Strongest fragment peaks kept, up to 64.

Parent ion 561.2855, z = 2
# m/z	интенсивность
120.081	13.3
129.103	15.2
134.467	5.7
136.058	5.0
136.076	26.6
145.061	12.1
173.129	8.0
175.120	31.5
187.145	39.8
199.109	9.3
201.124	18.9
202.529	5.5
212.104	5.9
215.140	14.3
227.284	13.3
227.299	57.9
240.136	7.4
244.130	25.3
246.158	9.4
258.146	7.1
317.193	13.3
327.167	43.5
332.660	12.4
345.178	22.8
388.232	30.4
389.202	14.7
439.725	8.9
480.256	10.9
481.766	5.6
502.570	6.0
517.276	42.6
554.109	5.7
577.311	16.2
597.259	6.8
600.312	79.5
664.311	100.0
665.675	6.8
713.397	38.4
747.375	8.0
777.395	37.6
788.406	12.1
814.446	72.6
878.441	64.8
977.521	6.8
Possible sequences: {"SGVTIM(ox)EAAAR": "99%"}
Modified residues: oxidation on M6
Formula: C45H80N14O17S
Mass error: +1.6 ppm
Explained intensity: 77%
Cleavages seen: 9 of 10
Precursor neutral mass: 1120.556 Da
Cleavage: one end was not made by the enzyme
Order taken from the database: S1-G2
Annotated peaks:
| m/z | ion |
|---|---|
| 664.311 | y6 |
| 600.312 | y6-64 |
| 814.446 | y8-64 |
| 878.441 | y8 |
| 327.167 | b4-18 |
| 517.276 | y5 |
| 187.145 | internal-TI-28 |
| 713.397 | y7-64 |
| 777.395 | y7 |
| 175.120 | y1 |
| 388.232 | y4 |
| 244.130 | b3 |
| 345.178 | b4 |
| 201.124 | internal-VT |
| 389.202 | y7^2 |
| 215.140 | internal-TI |
| 317.193 | y3 |
| 332.660 | y6^2 |
| 145.061 | b2 |
| 480.256 | y9-18^2 |
| 246.158 | y2 |
| 439.725 | y8^2 |
| 173.129 | internal-VT-28 |
| 240.136 | internal-GVT-18 |
| 258.146 | internal-GVT |
| 977.521 | y9 |

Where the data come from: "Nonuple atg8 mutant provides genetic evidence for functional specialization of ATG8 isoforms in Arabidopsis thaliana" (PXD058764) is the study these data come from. Sample: Arabidopsis thaliana. Conditions of this sample: strain: Col-0; material: seedlings, 7-day-old; extract: streptavidin pull-down of biotinylated proteins, on-bead trypsin digest. Cleaved with trypsin. Run on Orbitrap Exploris 480, fragmented with HCD.